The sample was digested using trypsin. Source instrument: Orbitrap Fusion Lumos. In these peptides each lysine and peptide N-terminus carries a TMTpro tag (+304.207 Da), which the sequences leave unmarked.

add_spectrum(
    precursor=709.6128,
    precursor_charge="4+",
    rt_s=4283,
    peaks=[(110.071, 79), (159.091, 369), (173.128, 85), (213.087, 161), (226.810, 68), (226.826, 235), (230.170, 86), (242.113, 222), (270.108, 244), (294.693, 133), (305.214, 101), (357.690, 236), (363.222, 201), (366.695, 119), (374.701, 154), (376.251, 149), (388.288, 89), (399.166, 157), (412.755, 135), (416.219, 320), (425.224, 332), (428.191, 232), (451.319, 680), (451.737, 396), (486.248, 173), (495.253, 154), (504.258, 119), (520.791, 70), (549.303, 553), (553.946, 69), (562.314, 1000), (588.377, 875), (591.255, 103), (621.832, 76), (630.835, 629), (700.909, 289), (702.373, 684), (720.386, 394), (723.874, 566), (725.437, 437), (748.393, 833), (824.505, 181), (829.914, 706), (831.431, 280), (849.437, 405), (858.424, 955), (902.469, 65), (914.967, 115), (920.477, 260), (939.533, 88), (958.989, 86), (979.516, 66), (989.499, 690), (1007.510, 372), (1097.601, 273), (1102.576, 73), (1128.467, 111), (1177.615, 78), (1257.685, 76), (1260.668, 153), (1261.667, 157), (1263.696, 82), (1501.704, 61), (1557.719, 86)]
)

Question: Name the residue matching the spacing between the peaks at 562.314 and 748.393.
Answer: Gap: 186.079 | Match: tryptophan (W) | Residue mass: 186.079

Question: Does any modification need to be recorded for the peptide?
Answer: No.

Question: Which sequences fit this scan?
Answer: AGEWTASIGPDWYGTDVHHK (prob. 99%)

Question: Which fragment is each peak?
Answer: 110.071 = H immonium | 159.091 = W immonium | 213.087 = internal-PD | 270.108 = internal-GPD | 294.693 = y2(2+) | 305.214 = intact tag | 363.222 = y3(2+) | 376.251 = b1 | 399.166 = internal-PDW | 412.755 = y4(2+) | 451.319 = y1 | 520.791 = y6(2+) | 549.303 = y7(2+) | 562.314 = b3 | 588.377 = y2 | 621.832 = y8-18(2+) | 630.835 = y8(2+) | 723.874 = y9(2+) | 725.437 = y3 | 748.393 = b4 | 824.505 = y4 | 829.914 = y11(2+) | 831.431 = b5-18 | 849.437 = b5 | 858.424 = y12(2+) | 902.469 = b6-18 | 914.967 = y13(2+) | 920.477 = b6 | 939.533 = y5 | 979.516 = a7 | 989.499 = b7-18 | 1007.510 = b7 | 1097.601 = y7 | 1102.576 = b8-18 | 1177.615 = b9 | 1260.668 = y8 | 1261.667 = y8 M+1

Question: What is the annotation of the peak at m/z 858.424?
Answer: m/z 858.424, ion y12(2+), the last 12 residues (GPDWYGTDVHHK), charge 2+.

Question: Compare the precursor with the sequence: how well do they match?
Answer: m/z (calc) = 709.6141; error = -1.8 ppm.

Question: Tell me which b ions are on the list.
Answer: b1, b3, b4, b5, b6, b7 and b9.

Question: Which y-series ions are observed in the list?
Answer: y1, y2, y3, y4, y5, y6, y7, y8, y9, y11, y12 and y13.